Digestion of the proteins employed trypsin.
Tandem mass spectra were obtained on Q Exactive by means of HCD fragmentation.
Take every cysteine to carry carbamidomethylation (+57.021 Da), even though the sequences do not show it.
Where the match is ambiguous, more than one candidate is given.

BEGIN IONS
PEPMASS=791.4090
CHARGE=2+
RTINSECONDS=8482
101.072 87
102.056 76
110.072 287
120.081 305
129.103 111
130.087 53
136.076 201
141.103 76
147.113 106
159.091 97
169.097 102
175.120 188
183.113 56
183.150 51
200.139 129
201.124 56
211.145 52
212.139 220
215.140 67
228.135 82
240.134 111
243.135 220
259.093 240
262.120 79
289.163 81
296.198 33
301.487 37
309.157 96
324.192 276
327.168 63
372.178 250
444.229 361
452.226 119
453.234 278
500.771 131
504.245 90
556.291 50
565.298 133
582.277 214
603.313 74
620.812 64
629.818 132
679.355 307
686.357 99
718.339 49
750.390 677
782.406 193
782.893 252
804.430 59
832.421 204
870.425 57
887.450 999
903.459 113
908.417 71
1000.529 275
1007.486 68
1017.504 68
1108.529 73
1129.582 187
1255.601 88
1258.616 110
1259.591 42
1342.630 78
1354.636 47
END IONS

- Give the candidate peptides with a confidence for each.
  (pyro)-QVLEEIHANLYNR
Chance of being right: 90%
Not ruled out: n/a

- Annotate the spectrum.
  175.120 is y1, 289.163 is y2, 452.226 is y3, 679.355 is y5, 750.390 is y6, 887.450 is y7, 444.229 is y7 2+, 1000.529 is y8, 500.771 is y8 2+, 1129.582 is y9, 1258.616 is y10, 629.818 is y10 2+, 686.357 is y11 2+, 324.192 is b3, 453.234 is b4, 582.277 is b5, 832.421 is b7, 903.459 is b8, 1017.504 is b9, 870.425 is y7-NH3, 556.291 is y9-H2O 2+, 620.812 is y10-H2O 2+, 183.113 is a2, 296.198 is a3, 804.430 is a7, 782.406 is precursor-H2O 2+, 782.893 is precursor-NH3 2+, 200.139 is internal NL-CO, 215.140 is internal LE-CO, 228.135 is internal NL, 243.135 is internal LE, 259.093 is internal EE, 372.178 is internal LEE, 101.072 is immonium Q, 102.056 is immonium E, 110.072 is immonium H, 136.076 is immonium Y

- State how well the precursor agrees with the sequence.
  Calculation gives m/z 791.4046, hence an error of +5.5 ppm.

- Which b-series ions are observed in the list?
  b3, b4, b5, b7, b8 and b9.